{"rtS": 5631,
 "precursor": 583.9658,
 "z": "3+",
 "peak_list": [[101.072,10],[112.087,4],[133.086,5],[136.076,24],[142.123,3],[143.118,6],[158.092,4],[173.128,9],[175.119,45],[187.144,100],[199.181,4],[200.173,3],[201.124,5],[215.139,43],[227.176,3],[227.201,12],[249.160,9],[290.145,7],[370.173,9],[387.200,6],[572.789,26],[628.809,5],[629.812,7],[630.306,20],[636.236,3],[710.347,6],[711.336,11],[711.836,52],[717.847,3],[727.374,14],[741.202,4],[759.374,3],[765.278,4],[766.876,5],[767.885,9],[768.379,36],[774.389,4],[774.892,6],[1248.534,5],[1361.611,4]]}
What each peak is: 175.119 y1 +R, 290.145 y2 +D, 387.200 y3 +P, 727.374 y7, 572.789 y11^2, 630.306 y12^2 +D, 711.836 y13^2 +Y, 768.379 y14^2 +I, 215.139 b2 +TL, 158.092 y1-NH3, 370.173 y3-NH3, 710.347 y7-NH3, 759.374 y14-H2O^2, 187.144 a2, 199.181 internal LI-CO, 227.176 internal LI, 112.087 imm R-NH3, 136.076 imm Y
Ranked matches:
  TLIYDSSSRPSGVPDR, 0.99
Molecular formula: C74H120N22O27
Calculated monoisotopic mass: 1748.8693 Da
Intensity explained: 75%
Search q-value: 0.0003
Observed mass: 1748.876 Da
Order not shown by the fragments: T1-L2, S6-R9, P10-V13

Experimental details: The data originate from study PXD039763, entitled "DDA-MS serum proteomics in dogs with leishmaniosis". Sample: Canis lupus familiaris. Serum from healthy and Leishmania-infected dogs was pooled and processed by enrichment and fractionation to build a DDA spectral library for later SWATH-MS. Experimental condition: material: serum; extract: SCX elution 100 mM NH4HCO3. The protease used was trypsin. Mass spectrometer: Q Exactive.